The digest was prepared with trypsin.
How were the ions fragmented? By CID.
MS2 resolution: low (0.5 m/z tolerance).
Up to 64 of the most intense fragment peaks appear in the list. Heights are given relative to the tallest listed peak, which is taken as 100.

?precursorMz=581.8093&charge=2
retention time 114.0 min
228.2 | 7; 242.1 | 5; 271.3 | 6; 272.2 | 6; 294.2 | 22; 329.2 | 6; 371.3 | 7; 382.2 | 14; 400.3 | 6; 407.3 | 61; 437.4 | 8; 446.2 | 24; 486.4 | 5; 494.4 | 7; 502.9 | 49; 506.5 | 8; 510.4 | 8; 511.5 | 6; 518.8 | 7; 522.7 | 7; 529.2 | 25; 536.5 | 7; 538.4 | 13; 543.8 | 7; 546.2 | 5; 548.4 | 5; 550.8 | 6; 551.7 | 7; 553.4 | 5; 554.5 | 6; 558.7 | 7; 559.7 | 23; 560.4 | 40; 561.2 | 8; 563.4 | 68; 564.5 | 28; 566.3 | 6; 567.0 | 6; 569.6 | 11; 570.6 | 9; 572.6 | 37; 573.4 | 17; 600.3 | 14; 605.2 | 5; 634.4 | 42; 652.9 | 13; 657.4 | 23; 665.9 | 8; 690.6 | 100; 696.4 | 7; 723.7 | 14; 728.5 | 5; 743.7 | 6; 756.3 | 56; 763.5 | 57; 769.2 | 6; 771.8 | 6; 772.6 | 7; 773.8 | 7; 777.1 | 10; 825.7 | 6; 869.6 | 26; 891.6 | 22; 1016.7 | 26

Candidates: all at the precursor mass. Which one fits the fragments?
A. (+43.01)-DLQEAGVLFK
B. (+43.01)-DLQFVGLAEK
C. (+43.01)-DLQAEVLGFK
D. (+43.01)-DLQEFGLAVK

Candidate A. Matched b and y ions by option: 18 for A, 8 for B, 12 for C and 10 for D.

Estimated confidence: 0.85
Peak assignments: 272.2 b(2)+, 294.2 y(2)+, 382.2 b(3)-H2O+, 400.3 b(3)+, 407.3 y(3)+, 446.2 y(8)++, 502.9 y(9)++, 506.5 y(4)+, 529.2 b(4)+, 563.4 y(5)+, 564.5 y(5)+ 13C, 572.6 parent-H2O++, 600.3 b(5)+, 634.4 y(6)+, 657.4 b(6)+, 756.3 b(7)+, 763.5 y(7)+, 869.6 b(8)+, 891.6 y(8)+, 1016.7 b(9)+